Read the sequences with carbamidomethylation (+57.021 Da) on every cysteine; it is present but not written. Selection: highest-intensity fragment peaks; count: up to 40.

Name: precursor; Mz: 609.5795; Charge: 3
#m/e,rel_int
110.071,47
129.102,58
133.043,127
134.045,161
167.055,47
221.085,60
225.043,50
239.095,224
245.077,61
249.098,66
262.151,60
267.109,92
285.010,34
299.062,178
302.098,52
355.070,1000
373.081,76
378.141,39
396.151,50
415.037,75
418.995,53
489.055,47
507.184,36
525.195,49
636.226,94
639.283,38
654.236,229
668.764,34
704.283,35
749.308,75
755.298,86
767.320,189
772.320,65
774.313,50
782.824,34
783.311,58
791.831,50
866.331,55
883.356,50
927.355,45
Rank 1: EHEEELCQSGHATGQD 0.99
Modified residues: only the fixed ones
Formula: C71H107N23O32S
Monoisotopic mass: 1825.7173 Da
Share of listed intensity explained: 46%
Protein: Gasdermin-E (Gsdme, Q9Z2D3)
Location: 497-512
Protein's organism: Mus musculus
Neutral mass: 1825.717 Da
Assigned peaks: {"110.071": "immonium H", "133.043": "immonium C(cam)", "134.045": "y1+", "245.077": "y2-NH3+", "249.098": "b2-H2O+", "267.109": "b2+", "302.098": "y3-NH3+", "378.141": "b3-H2O+", "396.151": "b3+", "507.184": "b4-H2O+", "525.195": "b4+", "636.226": "b5-H2O+", "654.236": "b5+", "668.764": "b11++", "704.283": "b12++", "749.308": "b6-H2O+", "755.298": "y8-NH3+", "767.320": "b6+", "772.320": "y8+", "774.313": "b14-H2O++", "783.311": "b14++", "883.356": "y9-NH3+", "927.355": "b7+"}

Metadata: The sample material stems from Mus musculus. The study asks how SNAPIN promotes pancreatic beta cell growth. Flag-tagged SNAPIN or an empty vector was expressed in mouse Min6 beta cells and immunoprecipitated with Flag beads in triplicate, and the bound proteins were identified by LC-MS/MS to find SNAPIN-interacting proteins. Experimental condition: strain: Min6; material: pancreatic beta cell line cells; treatment: anti-Flag pull-down; extract: Flag immunoprecipitation eluate. Digestion protease: trypsin. Fragmentation was carried out by HCD, with Orbitrap Fusion Lumos as the instrument.